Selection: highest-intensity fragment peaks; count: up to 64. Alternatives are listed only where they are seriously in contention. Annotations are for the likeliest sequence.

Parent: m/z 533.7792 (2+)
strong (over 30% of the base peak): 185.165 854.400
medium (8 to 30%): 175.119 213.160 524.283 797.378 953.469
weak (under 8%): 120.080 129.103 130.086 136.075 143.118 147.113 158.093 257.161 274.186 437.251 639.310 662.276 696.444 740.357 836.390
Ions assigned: 175.119 = y1+, 274.186 = y2+, 437.251 = y3+, 524.283 = y4+, 639.310 = y5+, 740.357 = y6+, 797.378 = y7+, 854.400 = y8+, 953.469 = y9+, 213.160 = b2+, 158.093 = y1-NH3+, 257.161 = y2-NH3+, 836.390 = y8-H2O+, 185.165 = a2+, 136.075 = Y immonium
ID: LVGGTDSYVR (0.99)
Elemental formula: C46H75N13O16; Monoisotopic mass: 1065.5455 Da; Error: -1.5 ppm; Share of listed intensity explained: 93%; Backbone bonds with an ion: 9 of 9; Measured neutral mass: 1065.544 Da; Order taken from the database: none

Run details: The protease here was trypsin. How were the spectra acquired? On Q Exactive Plus, using HCD.